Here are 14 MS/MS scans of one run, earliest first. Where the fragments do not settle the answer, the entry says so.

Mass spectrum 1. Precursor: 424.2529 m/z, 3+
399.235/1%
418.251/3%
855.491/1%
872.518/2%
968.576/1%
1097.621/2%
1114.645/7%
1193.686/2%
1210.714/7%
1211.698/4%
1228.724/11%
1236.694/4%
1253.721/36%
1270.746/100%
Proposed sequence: RLEERKRQR
Match probability: 0.90
Elemental formula: C51H95N23O15
Bonds covered: 3 of 8
Peaks accounted for:
399.235/1% <b3>
418.251/3% <p-H2O³⁺>
855.491/1% <y6-NH3>
872.518/2% <y6>
968.576/1% <b7>
1097.621/2% <y8-NH3>
1114.645/7% <y8>
1193.686/2% <unassigned>
1210.714/7% <unassigned>
1211.698/4% <unassigned>
1228.724/11% <unassigned>
1236.694/4% <unassigned>
1253.721/36% <unassigned>
1270.746/100% <p>

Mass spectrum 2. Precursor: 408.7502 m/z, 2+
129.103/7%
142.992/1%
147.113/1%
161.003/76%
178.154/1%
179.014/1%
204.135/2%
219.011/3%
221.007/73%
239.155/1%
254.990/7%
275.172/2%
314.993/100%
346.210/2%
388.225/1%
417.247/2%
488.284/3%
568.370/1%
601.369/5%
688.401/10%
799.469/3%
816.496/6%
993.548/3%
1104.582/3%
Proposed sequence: KSLAAAAGK
Match probability: 0.90
Elemental formula: C35H65N11O11
Bonds covered: 8 of 8
Peaks accounted for:
129.103/7% <y1-H2O>
142.992/1% <unassigned>
147.113/1% <y1>
161.003/76% <unassigned>
178.154/1% <unassigned>
179.014/1% <unassigned>
204.135/2% <y2>
219.011/3% <unassigned>
221.007/73% <unassigned>
239.155/1% <unassigned>
254.990/7% <unassigned>
275.172/2% <y3>
314.993/100% <unassigned>
346.210/2% <y4>
388.225/1% <unassigned>
417.247/2% <y5>
488.284/3% <y6>
568.370/1% <unassigned>
601.369/5% <y7>
688.401/10% <y8>
799.469/3% <unassigned>
816.496/6% <p>
993.548/3% <unassigned>
1104.582/3% <unassigned>

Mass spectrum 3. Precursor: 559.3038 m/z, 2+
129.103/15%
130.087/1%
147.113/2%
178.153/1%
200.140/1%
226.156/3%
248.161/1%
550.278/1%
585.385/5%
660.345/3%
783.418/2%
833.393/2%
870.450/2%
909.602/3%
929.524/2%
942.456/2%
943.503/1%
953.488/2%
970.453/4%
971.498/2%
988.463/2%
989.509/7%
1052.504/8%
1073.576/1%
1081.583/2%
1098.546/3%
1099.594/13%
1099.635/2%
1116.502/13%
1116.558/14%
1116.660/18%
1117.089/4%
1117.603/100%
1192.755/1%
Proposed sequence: STYRKFSTK
Match probability: 0.90
Elemental formula: C50H80N14O15
Bonds covered: 4 of 8
Peaks accounted for:
129.103/15% <y1-H2O>
130.087/1% <y1-NH3>
147.113/2% <y1>
178.153/1% <unassigned>
200.140/1% <unassigned>
226.156/3% <unassigned>
248.161/1% <y2>
550.278/1% <unassigned>
585.385/5% <unassigned>
660.345/3% <unassigned>
783.418/2% <b6>
833.393/2% <unassigned>
870.450/2% <b7>
909.602/3% <unassigned>
929.524/2% <y7>
942.456/2% <unassigned>
943.503/1% <a8>
953.488/2% <b8-H2O>
970.453/4% <unassigned>
971.498/2% <b8>
988.463/2% <unassigned>
989.509/7% <unassigned>
1052.504/8% <unassigned>
1073.576/1% <unassigned>
1081.583/2% <unassigned>
1098.546/3% <unassigned>
1099.594/13% <unassigned>
1099.635/2% <unassigned>
1116.502/13% <unassigned>
1116.558/14% <unassigned>
1116.660/18% <unassigned>
1117.089/4% <unassigned>
1117.603/100% <p>
1192.755/1% <unassigned>

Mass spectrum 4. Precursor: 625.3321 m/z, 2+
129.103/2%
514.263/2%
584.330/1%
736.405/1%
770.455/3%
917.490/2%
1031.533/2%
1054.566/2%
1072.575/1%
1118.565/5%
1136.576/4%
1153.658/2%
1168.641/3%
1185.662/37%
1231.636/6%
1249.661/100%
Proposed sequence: REIDKKM[Oxidation]NSI
Match probability: 0.90
Elemental formula: C51H92N16O18S
Bonds covered: 5 of 9
Peaks accounted for:
129.103/2% <unassigned>
514.263/2% <b4>
584.330/1% <unassigned>
736.405/1% <y6>
770.455/3% <b6>
917.490/2% <b7>
1031.533/2% <b8>
1054.566/2% <b9-CH4SO>
1072.575/1% <unassigned>
1118.565/5% <b9>
1136.576/4% <unassigned>
1153.658/2% <unassigned>
1168.641/3% <unassigned>
1185.662/37% <unassigned>
1231.636/6% <unassigned>
1249.661/100% <p>

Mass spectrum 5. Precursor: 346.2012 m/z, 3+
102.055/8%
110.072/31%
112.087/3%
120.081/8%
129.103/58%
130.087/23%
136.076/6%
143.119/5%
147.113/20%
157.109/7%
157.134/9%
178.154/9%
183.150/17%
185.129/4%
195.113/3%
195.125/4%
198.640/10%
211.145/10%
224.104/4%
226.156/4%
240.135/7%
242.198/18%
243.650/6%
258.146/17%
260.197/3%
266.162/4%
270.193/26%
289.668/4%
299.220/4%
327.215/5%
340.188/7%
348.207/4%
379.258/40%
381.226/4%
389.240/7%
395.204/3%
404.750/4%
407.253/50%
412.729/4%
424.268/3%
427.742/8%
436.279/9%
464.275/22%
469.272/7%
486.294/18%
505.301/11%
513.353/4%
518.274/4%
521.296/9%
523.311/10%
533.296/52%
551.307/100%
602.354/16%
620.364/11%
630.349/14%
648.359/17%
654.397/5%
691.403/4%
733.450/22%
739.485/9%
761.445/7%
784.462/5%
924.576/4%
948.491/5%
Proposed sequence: LGHRSPLEK
Match probability: 0.80
Next best: LGRHSPLEK - 0.20
Two adjacent residues could be the other way round.
Peaks accounted for, assuming the first:
102.055/8% <immonium E>
110.072/31% <immonium H>
112.087/3% <immonium R-NH3>
120.081/8% <unassigned>
129.103/58% <y1-H2O>
130.087/23% <y1-NH3>
136.076/6% <unassigned>
143.119/5% <a2>
147.113/20% <y1>
157.109/7% <unassigned>
157.134/9% <unassigned>
178.154/9% <unassigned>
183.150/17% <internal-PL-CO>
185.129/4% <unassigned>
195.113/3% <unassigned>
195.125/4% <y3²⁺>
198.640/10% <unassigned>
211.145/10% <internal-PL>
224.104/4% <unassigned>
226.156/4% <unassigned>
240.135/7% <unassigned>
242.198/18% <unassigned>
243.650/6% <y4²⁺>
258.146/17% <y2-H2O>
260.197/3% <unassigned>
266.162/4% <unassigned>
270.193/26% <unassigned>
289.668/4% <unassigned>
299.220/4% <unassigned>
327.215/5% <unassigned>
340.188/7% <internal-PLE>
348.207/4% <unassigned>
379.258/40% <unassigned>
381.226/4% <b7²⁺>
389.240/7% <y3>
395.204/3% <unassigned>
404.750/4% <unassigned>
407.253/50% <unassigned>
412.729/4% <unassigned>
424.268/3% <unassigned>
427.742/8% <unassigned>
436.279/9% <a4>
464.275/22% <b4>
469.272/7% <y4-NH3>
486.294/18% <y4>
505.301/11% <unassigned>
513.353/4% <unassigned>
518.274/4% <unassigned>
521.296/9% <unassigned>
523.311/10% <a5>
533.296/52% <b5-H2O>
551.307/100% <b5>
602.354/16% <unassigned>
620.364/11% <a6>
630.349/14% <b6-H2O>
648.359/17% <b6>
654.397/5% <unassigned>
691.403/4% <unassigned>
733.450/22% <a7>
739.485/9% <unassigned>
761.445/7% <b7>
784.462/5% <unassigned>
924.576/4% <unassigned>
948.491/5% <unassigned>

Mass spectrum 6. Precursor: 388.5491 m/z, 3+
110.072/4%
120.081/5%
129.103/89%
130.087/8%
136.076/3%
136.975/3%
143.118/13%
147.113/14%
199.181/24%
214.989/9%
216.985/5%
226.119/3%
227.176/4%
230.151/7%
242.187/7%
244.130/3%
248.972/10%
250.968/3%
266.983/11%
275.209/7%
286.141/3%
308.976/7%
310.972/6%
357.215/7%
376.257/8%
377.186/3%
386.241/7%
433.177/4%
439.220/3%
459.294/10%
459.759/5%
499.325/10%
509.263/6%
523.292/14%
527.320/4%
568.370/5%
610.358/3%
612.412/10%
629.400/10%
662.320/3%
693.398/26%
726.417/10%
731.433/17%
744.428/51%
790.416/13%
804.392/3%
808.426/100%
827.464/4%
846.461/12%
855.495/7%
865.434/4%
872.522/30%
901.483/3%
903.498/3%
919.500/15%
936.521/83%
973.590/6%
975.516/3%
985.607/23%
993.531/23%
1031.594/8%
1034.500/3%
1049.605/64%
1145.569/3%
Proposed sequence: AVFDYHRKK
Match probability: 0.90
Elemental formula: C54H82N16O13
Bonds covered: 6 of 8
Peaks accounted for:
110.072/4% <immonium H>
120.081/5% <immonium F>
129.103/89% <y1-H2O>
130.087/8% <y1-NH3>
136.076/3% <immonium Y>
136.975/3% <unassigned>
143.118/13% <a2>
147.113/14% <y1>
199.181/24% <unassigned>
214.989/9% <unassigned>
216.985/5% <unassigned>
226.119/3% <unassigned>
227.176/4% <unassigned>
230.151/7% <unassigned>
242.187/7% <unassigned>
244.130/3% <unassigned>
248.972/10% <unassigned>
250.968/3% <unassigned>
266.983/11% <unassigned>
275.209/7% <y2>
286.141/3% <unassigned>
308.976/7% <unassigned>
310.972/6% <unassigned>
357.215/7% <unassigned>
376.257/8% <unassigned>
377.186/3% <unassigned>
386.241/7% <unassigned>
433.177/4% <unassigned>
439.220/3% <unassigned>
459.294/10% <unassigned>
459.759/5% <unassigned>
499.325/10% <unassigned>
509.263/6% <unassigned>
523.292/14% <unassigned>
527.320/4% <unassigned>
568.370/5% <y4>
610.358/3% <unassigned>
612.412/10% <unassigned>
629.400/10% <unassigned>
662.320/3% <unassigned>
693.398/26% <unassigned>
726.417/10% <unassigned>
731.433/17% <y5>
744.428/51% <unassigned>
790.416/13% <unassigned>
804.392/3% <unassigned>
808.426/100% <unassigned>
827.464/4% <unassigned>
846.461/12% <y6>
855.495/7% <unassigned>
865.434/4% <unassigned>
872.522/30% <unassigned>
901.483/3% <unassigned>
903.498/3% <unassigned>
919.500/15% <unassigned>
936.521/83% <unassigned>
973.590/6% <unassigned>
975.516/3% <y7-H2O>
985.607/23% <unassigned>
993.531/23% <y7>
1031.594/8% <unassigned>
1034.500/3% <unassigned>
1049.605/64% <unassigned>
1145.569/3% <unassigned>

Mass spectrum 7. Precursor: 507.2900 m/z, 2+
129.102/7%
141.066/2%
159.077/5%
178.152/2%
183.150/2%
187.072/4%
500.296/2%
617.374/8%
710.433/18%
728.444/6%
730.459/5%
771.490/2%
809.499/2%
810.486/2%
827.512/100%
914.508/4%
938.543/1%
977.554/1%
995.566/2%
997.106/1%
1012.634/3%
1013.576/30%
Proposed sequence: GEPIGRGTKV
Match probability: 0.90
Elemental formula: C43H76N14O14
Bonds covered: 3 of 9
Peaks accounted for:
129.102/7% <unassigned>
141.066/2% <unassigned>
159.077/5% <a2>
178.152/2% <unassigned>
183.150/2% <unassigned>
187.072/4% <b2>
500.296/2% <unassigned>
617.374/8% <y6>
710.433/18% <unassigned>
728.444/6% <unassigned>
730.459/5% <y7>
771.490/2% <unassigned>
809.499/2% <y8-H2O>
810.486/2% <y8-NH3>
827.512/100% <y8>
914.508/4% <unassigned>
938.543/1% <y9-H2O>
977.554/1% <unassigned>
995.566/2% <unassigned>
997.106/1% <unassigned>
1012.634/3% <unassigned>
1013.576/30% <p>

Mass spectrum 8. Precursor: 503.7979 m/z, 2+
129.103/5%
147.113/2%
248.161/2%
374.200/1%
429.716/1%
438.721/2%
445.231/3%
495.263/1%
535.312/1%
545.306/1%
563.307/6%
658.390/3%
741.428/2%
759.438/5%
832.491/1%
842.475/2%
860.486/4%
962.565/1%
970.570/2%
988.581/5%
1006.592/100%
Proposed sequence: RLTSSLTTK
Match probability: 0.90
Elemental formula: C42H79N13O15
Bonds covered: 4 of 8
Peaks accounted for:
129.103/5% <y1-H2O>
147.113/2% <y1>
248.161/2% <y2>
374.200/1% <unassigned>
429.716/1% <unassigned>
438.721/2% <unassigned>
445.231/3% <unassigned>
495.263/1% <unassigned>
535.312/1% <unassigned>
545.306/1% <b5>
563.307/6% <unassigned>
658.390/3% <b6>
741.428/2% <b7-H2O>
759.438/5% <b7>
832.491/1% <a8>
842.475/2% <b8-H2O>
860.486/4% <b8>
962.565/1% <unassigned>
970.570/2% <unassigned>
988.581/5% <unassigned>
1006.592/100% <p>

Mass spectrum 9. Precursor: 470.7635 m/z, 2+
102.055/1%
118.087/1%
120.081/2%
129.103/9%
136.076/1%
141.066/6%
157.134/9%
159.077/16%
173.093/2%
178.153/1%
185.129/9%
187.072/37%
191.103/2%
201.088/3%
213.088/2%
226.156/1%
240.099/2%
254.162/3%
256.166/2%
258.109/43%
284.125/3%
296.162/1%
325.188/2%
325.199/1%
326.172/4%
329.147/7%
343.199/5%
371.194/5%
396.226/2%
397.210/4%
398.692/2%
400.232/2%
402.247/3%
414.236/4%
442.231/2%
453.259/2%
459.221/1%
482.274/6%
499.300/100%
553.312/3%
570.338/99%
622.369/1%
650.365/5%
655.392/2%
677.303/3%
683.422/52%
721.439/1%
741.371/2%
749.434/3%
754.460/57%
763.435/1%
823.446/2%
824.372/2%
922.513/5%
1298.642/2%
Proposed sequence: GEALAPRQV
Match probability: 0.99
Elemental formula: C40H69N13O13
Bonds covered: 6 of 8
Peaks accounted for:
102.055/1% <immonium E>
118.087/1% <y1>
120.081/2% <unassigned>
129.103/9% <unassigned>
136.076/1% <unassigned>
141.066/6% <unassigned>
157.134/9% <internal-AL-CO>
159.077/16% <a2>
173.093/2% <internal-EA-CO>
178.153/1% <unassigned>
185.129/9% <internal-AL>
187.072/37% <b2>
191.103/2% <unassigned>
201.088/3% <internal-EA>
213.088/2% <unassigned>
226.156/1% <unassigned>
240.099/2% <b3-H2O>
254.162/3% <internal-PR>
256.166/2% <internal-ALA>
258.109/43% <b3>
284.125/3% <unassigned>
296.162/1% <unassigned>
325.188/2% <unassigned>
325.199/1% <internal-APR>
326.172/4% <unassigned>
329.147/7% <unassigned>
343.199/5% <a4>
371.194/5% <b4>
396.226/2% <unassigned>
397.210/4% <unassigned>
398.692/2% <unassigned>
400.232/2% <unassigned>
402.247/3% <y3>
414.236/4% <a5>
442.231/2% <b5>
453.259/2% <internal-APRQ>
459.221/1% <unassigned>
482.274/6% <y4-NH3>
499.300/100% <y4>
553.312/3% <y5-NH3>
570.338/99% <y5>
622.369/1% <unassigned>
650.365/5% <unassigned>
655.392/2% <unassigned>
677.303/3% <unassigned>
683.422/52% <y6>
721.439/1% <unassigned>
741.371/2% <unassigned>
749.434/3% <unassigned>
754.460/57% <y7>
763.435/1% <unassigned>
823.446/2% <b8>
824.372/2% <unassigned>
922.513/5% <unassigned>
1298.642/2% <unassigned>

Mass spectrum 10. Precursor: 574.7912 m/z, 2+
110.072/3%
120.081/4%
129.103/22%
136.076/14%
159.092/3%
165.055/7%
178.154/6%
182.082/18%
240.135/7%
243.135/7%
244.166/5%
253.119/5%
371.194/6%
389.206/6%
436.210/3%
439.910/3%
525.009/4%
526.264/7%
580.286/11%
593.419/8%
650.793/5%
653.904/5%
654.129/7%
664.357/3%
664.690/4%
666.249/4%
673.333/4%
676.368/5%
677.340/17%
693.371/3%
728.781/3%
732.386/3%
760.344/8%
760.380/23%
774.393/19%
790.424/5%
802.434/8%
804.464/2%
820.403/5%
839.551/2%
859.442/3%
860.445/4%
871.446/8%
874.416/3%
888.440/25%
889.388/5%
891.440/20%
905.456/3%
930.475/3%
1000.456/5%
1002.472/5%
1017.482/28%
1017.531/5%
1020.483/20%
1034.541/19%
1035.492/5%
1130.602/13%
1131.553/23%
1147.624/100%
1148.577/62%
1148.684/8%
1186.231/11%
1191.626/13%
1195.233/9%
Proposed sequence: KEAFFHQEL
Match probability: 0.99
Elemental formula: C54H77N13O15
Bonds covered: 8 of 8
Peaks accounted for:
110.072/3% <immonium H>
120.081/4% <immonium F>
129.103/22% <unassigned>
136.076/14% <unassigned>
159.092/3% <unassigned>
165.055/7% <unassigned>
178.154/6% <unassigned>
182.082/18% <unassigned>
240.135/7% <b2-H2O>
243.135/7% <y2-H2O>
244.166/5% <unassigned>
253.119/5% <unassigned>
371.194/6% <y3-H2O>
389.206/6% <y3>
436.210/3% <b7-NH3²⁺>
439.910/3% <unassigned>
525.009/4% <unassigned>
526.264/7% <y4>
580.286/11% <unassigned>
593.419/8% <unassigned>
650.793/5% <unassigned>
653.904/5% <unassigned>
654.129/7% <unassigned>
664.357/3% <unassigned>
664.690/4% <unassigned>
666.249/4% <unassigned>
673.333/4% <y5>
676.368/5% <unassigned>
677.340/17% <unassigned>
693.371/3% <unassigned>
728.781/3% <unassigned>
732.386/3% <a6>
760.344/8% <unassigned>
760.380/23% <b6>
774.393/19% <unassigned>
790.424/5% <unassigned>
802.434/8% <unassigned>
804.464/2% <unassigned>
820.403/5% <y6>
839.551/2% <unassigned>
859.442/3% <unassigned>
860.445/4% <a7>
871.446/8% <unassigned>
874.416/3% <y7-NH3>
888.440/25% <b7>
889.388/5% <unassigned>
891.440/20% <y7>
905.456/3% <unassigned>
930.475/3% <unassigned>
1000.456/5% <b8-NH3>
1002.472/5% <y8-H2O>
1017.482/28% <b8>
1017.531/5% <unassigned>
1020.483/20% <y8>
1034.541/19% <unassigned>
1035.492/5% <unassigned>
1130.602/13% <unassigned>
1131.553/23% <unassigned>
1147.624/100% <unassigned>
1148.577/62% <p>
1148.684/8% <unassigned>
1186.231/11% <unassigned>
1191.626/13% <unassigned>
1195.233/9% <unassigned>

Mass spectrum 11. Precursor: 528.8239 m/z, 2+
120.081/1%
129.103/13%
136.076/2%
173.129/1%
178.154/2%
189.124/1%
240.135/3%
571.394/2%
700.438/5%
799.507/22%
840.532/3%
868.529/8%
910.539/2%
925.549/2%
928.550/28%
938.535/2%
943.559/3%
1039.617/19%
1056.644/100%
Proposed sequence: KEVERILGL
Match probability: 0.99
Elemental formula: C47H85N13O14
Bonds covered: 6 of 8
Peaks accounted for:
120.081/1% <unassigned>
129.103/13% <unassigned>
136.076/2% <unassigned>
173.129/1% <unassigned>
178.154/2% <unassigned>
189.124/1% <y2>
240.135/3% <b2-H2O>
571.394/2% <y5>
700.438/5% <y6>
799.507/22% <y7>
840.532/3% <a7>
868.529/8% <b7>
910.539/2% <y8-H2O>
925.549/2% <b8>
928.550/28% <y8>
938.535/2% <unassigned>
943.559/3% <unassigned>
1039.617/19% <unassigned>
1056.644/100% <p>

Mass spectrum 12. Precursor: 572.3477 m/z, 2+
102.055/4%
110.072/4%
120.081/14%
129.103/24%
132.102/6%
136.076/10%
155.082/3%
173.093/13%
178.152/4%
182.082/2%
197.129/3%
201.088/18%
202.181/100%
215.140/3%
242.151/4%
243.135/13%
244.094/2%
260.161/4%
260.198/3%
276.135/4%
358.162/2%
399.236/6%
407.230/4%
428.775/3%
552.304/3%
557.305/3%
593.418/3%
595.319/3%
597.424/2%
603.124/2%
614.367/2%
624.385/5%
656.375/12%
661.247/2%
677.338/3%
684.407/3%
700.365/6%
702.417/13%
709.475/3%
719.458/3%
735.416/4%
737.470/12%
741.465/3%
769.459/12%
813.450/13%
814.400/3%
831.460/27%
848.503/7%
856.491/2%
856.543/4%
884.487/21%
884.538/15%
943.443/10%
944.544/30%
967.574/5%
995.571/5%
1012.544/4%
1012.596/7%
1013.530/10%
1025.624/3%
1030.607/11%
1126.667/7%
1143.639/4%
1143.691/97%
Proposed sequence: KEIPRIFQI
Match probability: 0.90
Elemental formula: C54H90N14O13
Bonds covered: 4 of 8
Peaks accounted for:
102.055/4% <immonium E>
110.072/4% <unassigned>
120.081/14% <immonium F>
129.103/24% <unassigned>
132.102/6% <y1>
136.076/10% <unassigned>
155.082/3% <unassigned>
173.093/13% <unassigned>
178.152/4% <unassigned>
182.082/2% <unassigned>
197.129/3% <unassigned>
201.088/18% <unassigned>
202.181/100% <unassigned>
215.140/3% <unassigned>
242.151/4% <y2-H2O>
243.135/13% <y2-NH3>
244.094/2% <unassigned>
260.161/4% <y2>
260.198/3% <unassigned>
276.135/4% <unassigned>
358.162/2% <unassigned>
399.236/6% <unassigned>
407.230/4% <y3>
428.775/3% <unassigned>
552.304/3% <unassigned>
557.305/3% <unassigned>
593.418/3% <unassigned>
595.319/3% <unassigned>
597.424/2% <unassigned>
603.124/2% <unassigned>
614.367/2% <unassigned>
624.385/5% <b5>
656.375/12% <unassigned>
661.247/2% <unassigned>
677.338/3% <unassigned>
684.407/3% <unassigned>
700.365/6% <unassigned>
702.417/13% <unassigned>
709.475/3% <a6>
719.458/3% <b6-H2O>
735.416/4% <unassigned>
737.470/12% <b6>
741.465/3% <unassigned>
769.459/12% <unassigned>
813.450/13% <unassigned>
814.400/3% <unassigned>
831.460/27% <unassigned>
848.503/7% <unassigned>
856.491/2% <unassigned>
856.543/4% <a7>
884.487/21% <unassigned>
884.538/15% <b7>
943.443/10% <unassigned>
944.544/30% <unassigned>
967.574/5% <unassigned>
995.571/5% <b8-NH3>
1012.544/4% <unassigned>
1012.596/7% <b8>
1013.530/10% <unassigned>
1025.624/3% <unassigned>
1030.607/11% <unassigned>
1126.667/7% <unassigned>
1143.639/4% <unassigned>
1143.691/97% <p>

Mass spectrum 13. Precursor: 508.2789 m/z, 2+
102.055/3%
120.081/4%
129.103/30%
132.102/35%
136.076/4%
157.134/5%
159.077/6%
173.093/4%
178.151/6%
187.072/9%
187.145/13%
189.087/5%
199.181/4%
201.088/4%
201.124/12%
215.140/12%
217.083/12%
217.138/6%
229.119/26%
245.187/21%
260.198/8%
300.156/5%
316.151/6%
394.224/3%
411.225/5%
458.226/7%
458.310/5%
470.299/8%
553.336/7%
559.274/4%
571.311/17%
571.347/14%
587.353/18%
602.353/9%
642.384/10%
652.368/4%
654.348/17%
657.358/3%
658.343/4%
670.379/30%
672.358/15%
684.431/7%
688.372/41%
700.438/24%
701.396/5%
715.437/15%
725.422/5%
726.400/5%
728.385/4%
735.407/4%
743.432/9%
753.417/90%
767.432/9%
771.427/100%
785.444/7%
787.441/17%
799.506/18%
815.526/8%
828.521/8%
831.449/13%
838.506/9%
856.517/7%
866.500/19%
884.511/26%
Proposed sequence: VEVPELAKM
Match probability: 0.85
Elemental formula: C45H78N10O14S
Bonds covered: 3 of 8
Peaks accounted for:
102.055/3% <immonium E>
120.081/4% <unassigned>
129.103/30% <unassigned>
132.102/35% <unassigned>
136.076/4% <unassigned>
157.134/5% <unassigned>
159.077/6% <unassigned>
173.093/4% <unassigned>
178.151/6% <unassigned>
187.072/9% <unassigned>
187.145/13% <unassigned>
189.087/5% <unassigned>
199.181/4% <unassigned>
201.088/4% <unassigned>
201.124/12% <a2>
215.140/12% <unassigned>
217.083/12% <unassigned>
217.138/6% <unassigned>
229.119/26% <b2>
245.187/21% <unassigned>
260.198/8% <unassigned>
300.156/5% <unassigned>
316.151/6% <unassigned>
394.224/3% <y7²⁺>
411.225/5% <unassigned>
458.226/7% <unassigned>
458.310/5% <unassigned>
470.299/8% <unassigned>
553.336/7% <unassigned>
559.274/4% <unassigned>
571.311/17% <unassigned>
571.347/14% <unassigned>
587.353/18% <unassigned>
602.353/9% <unassigned>
642.384/10% <unassigned>
652.368/4% <unassigned>
654.348/17% <unassigned>
657.358/3% <unassigned>
658.343/4% <unassigned>
670.379/30% <unassigned>
672.358/15% <unassigned>
684.431/7% <unassigned>
688.372/41% <y6>
700.438/24% <unassigned>
701.396/5% <unassigned>
715.437/15% <unassigned>
725.422/5% <unassigned>
726.400/5% <unassigned>
728.385/4% <unassigned>
735.407/4% <unassigned>
743.432/9% <unassigned>
753.417/90% <unassigned>
767.432/9% <unassigned>
771.427/100% <unassigned>
785.444/7% <unassigned>
787.441/17% <y7>
799.506/18% <unassigned>
815.526/8% <unassigned>
828.521/8% <unassigned>
831.449/13% <unassigned>
838.506/9% <a8>
856.517/7% <unassigned>
866.500/19% <b8>
884.511/26% <unassigned>

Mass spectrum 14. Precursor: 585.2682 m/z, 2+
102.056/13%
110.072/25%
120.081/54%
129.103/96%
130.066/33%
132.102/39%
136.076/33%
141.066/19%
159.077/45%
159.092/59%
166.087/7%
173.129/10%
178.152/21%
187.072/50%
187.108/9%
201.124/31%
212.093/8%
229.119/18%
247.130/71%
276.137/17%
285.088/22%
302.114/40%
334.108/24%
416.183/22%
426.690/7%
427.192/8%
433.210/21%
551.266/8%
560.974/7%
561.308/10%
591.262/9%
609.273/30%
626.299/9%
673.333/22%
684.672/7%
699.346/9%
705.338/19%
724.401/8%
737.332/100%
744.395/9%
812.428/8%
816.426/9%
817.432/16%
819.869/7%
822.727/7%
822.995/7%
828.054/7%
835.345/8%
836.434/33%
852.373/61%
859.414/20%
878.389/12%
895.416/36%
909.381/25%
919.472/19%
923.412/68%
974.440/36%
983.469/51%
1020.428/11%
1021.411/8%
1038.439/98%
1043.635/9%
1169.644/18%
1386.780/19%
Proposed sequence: GEM[Oxidation]KFQWDL
Match probability: 0.99
Elemental formula: C53H76N12O16S
Bonds covered: 6 of 8
Peaks accounted for:
102.056/13% <immonium E>
110.072/25% <unassigned>
120.081/54% <immonium F>
129.103/96% <unassigned>
130.066/33% <unassigned>
132.102/39% <y1>
136.076/33% <unassigned>
141.066/19% <unassigned>
159.077/45% <a2>
159.092/59% <immonium W>
166.087/7% <unassigned>
173.129/10% <unassigned>
178.152/21% <unassigned>
187.072/50% <b2>
187.108/9% <unassigned>
201.124/31% <unassigned>
212.093/8% <unassigned>
229.119/18% <y2-H2O>
247.130/71% <y2>
276.137/17% <internal-M[Oxidation]K>
285.088/22% <unassigned>
302.114/40% <internal-WD>
334.108/24% <b3>
416.183/22% <unassigned>
426.690/7% <unassigned>
427.192/8% <unassigned>
433.210/21% <y3>
551.266/8% <internal-M[Oxidation]KFQ>
560.974/7% <unassigned>
561.308/10% <unassigned>
591.262/9% <b5-H2O>
609.273/30% <b5>
626.299/9% <unassigned>
673.333/22% <b6-CH4SO>
684.672/7% <unassigned>
699.346/9% <unassigned>
705.338/19% <unassigned>
724.401/8% <unassigned>
737.332/100% <b6>
744.395/9% <unassigned>
812.428/8% <unassigned>
816.426/9% <unassigned>
817.432/16% <unassigned>
819.869/7% <unassigned>
822.727/7% <unassigned>
822.995/7% <unassigned>
828.054/7% <unassigned>
835.345/8% <unassigned>
836.434/33% <y6>
852.373/61% <unassigned>
859.414/20% <b7-CH4SO>
878.389/12% <unassigned>
895.416/36% <a7>
909.381/25% <unassigned>
919.472/19% <y7-CH4SO>
923.412/68% <b7>
974.440/36% <b8-CH4SO>
983.469/51% <y7>
1020.428/11% <b8-H2O>
1021.411/8% <b8-NH3>
1038.439/98% <b8>
1043.635/9% <unassigned>
1169.644/18% <unassigned>
1386.780/19% <unassigned>

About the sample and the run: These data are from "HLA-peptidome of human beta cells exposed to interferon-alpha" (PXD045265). Sample: Homo sapiens. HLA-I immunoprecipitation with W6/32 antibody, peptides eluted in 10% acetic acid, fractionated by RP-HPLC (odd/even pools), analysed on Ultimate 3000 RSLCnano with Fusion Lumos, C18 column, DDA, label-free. Conditions of this sample: strain: ECN90 beta-cell line; material: pancreatic beta cells; treatment: interferon-alpha; fraction: even HPLC fractions pool. The analysis was done without digesting the sample with a protease.